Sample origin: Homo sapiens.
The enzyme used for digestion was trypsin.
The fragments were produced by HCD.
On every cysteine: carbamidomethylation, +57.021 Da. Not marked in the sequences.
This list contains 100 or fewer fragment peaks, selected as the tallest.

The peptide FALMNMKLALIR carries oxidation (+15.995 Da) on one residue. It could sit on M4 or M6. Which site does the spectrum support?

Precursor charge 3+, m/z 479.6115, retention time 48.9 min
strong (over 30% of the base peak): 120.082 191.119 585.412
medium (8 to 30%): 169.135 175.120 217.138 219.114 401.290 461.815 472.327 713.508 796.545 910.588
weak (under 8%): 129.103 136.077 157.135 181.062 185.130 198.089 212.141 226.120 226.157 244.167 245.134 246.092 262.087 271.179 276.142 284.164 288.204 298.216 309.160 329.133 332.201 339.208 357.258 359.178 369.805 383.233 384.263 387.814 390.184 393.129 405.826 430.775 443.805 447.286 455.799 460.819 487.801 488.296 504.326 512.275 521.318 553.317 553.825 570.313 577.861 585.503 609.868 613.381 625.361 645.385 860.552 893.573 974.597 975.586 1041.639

Modified at M6: FALMNM[Oxidation]KLALIR. Modification at M6 explains y8^2 at 487.801, y7 at 860.552 and y8 at 974.597; modification at M4 does not.

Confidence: 0.99
Marked peaks:
120.082 → immonium F
157.135 → AL-28 internal
175.120 → y1
185.130 → AL internal
191.119 → a2
217.138 → LM-28 internal
219.114 → b2
245.134 → LM internal
246.092 → MN internal
262.087 → NM[Oxidation] internal
271.179 → y2-17
276.142 → M[Oxidation]K internal
288.204 → y2
298.216 → LAL internal
332.201 → b3
357.258 → y6^2
359.178 → LMN internal
384.263 → y3-17
390.184 → NM[Oxidation]K internal
393.129 → MNM[Oxidation] internal
401.290 → y3
430.775 → y7^2
455.799 → y8-64^2
472.327 → y4
487.801 → y8^2
521.318 → y9-64^2
553.317 → y9^2
577.861 → y10-64^2
585.412 → y5
609.868 → y10^2
613.381 → y11-64^2
645.385 → y11^2
713.508 → y6
796.545 → y7-64
860.552 → y7
910.588 → y8-64
974.597 → y8